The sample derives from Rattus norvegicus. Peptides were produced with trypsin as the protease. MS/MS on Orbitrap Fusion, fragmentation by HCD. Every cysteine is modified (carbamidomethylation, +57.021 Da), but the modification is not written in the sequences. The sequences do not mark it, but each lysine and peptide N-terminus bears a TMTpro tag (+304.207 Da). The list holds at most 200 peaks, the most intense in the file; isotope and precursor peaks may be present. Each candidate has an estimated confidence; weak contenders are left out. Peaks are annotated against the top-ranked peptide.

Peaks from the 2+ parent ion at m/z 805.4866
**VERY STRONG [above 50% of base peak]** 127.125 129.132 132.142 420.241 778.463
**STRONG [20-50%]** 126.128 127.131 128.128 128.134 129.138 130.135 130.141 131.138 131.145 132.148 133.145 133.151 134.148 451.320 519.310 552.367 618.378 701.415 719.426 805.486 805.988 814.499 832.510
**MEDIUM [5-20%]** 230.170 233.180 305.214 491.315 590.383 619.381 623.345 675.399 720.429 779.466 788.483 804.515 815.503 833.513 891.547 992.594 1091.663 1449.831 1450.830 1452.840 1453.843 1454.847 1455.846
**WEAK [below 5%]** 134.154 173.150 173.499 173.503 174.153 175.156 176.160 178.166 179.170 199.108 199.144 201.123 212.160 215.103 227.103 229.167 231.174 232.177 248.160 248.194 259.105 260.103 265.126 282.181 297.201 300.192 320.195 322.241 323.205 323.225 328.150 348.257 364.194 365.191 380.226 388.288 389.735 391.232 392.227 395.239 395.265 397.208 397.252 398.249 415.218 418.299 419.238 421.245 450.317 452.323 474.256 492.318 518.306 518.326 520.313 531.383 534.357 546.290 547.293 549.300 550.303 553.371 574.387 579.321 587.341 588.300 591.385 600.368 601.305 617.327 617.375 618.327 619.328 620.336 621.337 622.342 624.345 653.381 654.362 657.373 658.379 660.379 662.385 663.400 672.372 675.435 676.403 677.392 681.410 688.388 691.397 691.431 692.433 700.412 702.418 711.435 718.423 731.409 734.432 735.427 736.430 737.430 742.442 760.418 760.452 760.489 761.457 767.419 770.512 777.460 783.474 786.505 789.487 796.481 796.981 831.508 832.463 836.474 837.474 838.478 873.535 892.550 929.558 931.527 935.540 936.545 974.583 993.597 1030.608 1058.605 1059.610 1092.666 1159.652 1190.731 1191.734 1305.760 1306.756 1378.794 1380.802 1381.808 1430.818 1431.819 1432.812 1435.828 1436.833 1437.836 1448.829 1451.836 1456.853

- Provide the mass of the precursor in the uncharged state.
  Neutral mass: 1608.959 Da; formula: (m/z − 1.00728) × 2.

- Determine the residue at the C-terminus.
  Lysine, K.

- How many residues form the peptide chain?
  Number of residues: 9.

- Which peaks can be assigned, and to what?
  - y1, 451.320
- y2, 552.367
- y3, 681.410
- y4, 778.463
- y4^2, 389.735
- y5, 891.547
- y6, 992.594
- y7, 1091.663
- y8, 1190.731
- b1, 420.241
- b2, 519.310
- b3, 618.378
- b4, 719.426
- b5, 832.510
- b6, 929.558
- b7, 1058.605
- b8, 1159.652
- y2-H2O, 534.357
- y3-H2O, 663.400
- y4-H2O, 760.452
- y5-H2O, 873.535
- y6-H2O, 974.583
- b3-H2O, 600.368
- b4-H2O, 701.415
- b5-H2O, 814.499
- a2, 491.315
- a3, 590.383
- a4, 691.431
- a5, 804.515
- a7, 1030.608
- precursor-H2O^2, 796.481
- precursor^2, 805.486
- internal PE-CO, 199.108
- internal VV, 199.144
- internal VT, 201.123
- internal PE, 227.103
- internal VVT-H2O, 282.181
- internal VVT, 300.192
- internal PET, 328.150
- tag ion, 305.214
- reporter ion, 126.128
- reporter ion, 127.125
- reporter ion, 127.131
- reporter ion, 128.128
- reporter ion, 128.134
- reporter ion, 129.132
- reporter ion, 129.138
- reporter ion, 130.135
- reporter ion, 130.141
- reporter ion, 131.138
- reporter ion, 131.145
- reporter ion, 132.142
- reporter ion, 132.148
- reporter ion, 133.145
- reporter ion, 133.151
- reporter ion, 134.148
- reporter ion, 134.154
- b1 iso1, 421.245
- y1 iso1, 452.323
- a2 iso1, 492.318
- b2 iso1, 520.313
- y2 iso1, 553.371
- a3 iso1, 591.385
- b3 iso1, 619.381
- a4 iso1, 692.433
- b4-H2O iso1, 702.418
- b4 iso1, 720.429
- y4-H2O iso1, 761.457
- y4 iso1, 779.466
- precursor-H2O^2 iso1, 796.981
- precursor^2 iso1, 805.988
- b5-H2O iso1, 815.503
- b5 iso1, 833.513
- y5 iso1, 892.550
- y6 iso1, 993.597
- b7 iso1, 1059.610
- y7 iso1, 1092.666
- y8 iso1, 1191.734

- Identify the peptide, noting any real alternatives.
  DVVTLPETK [firm]

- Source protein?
  Microtubule-associated protein 4 (Map4, Q5M7W5), residues 490 to 498.

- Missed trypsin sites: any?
  Missed sites: 0.

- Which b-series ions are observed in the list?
  b1, b2, b3, b4, b5, b6, b7 and b8.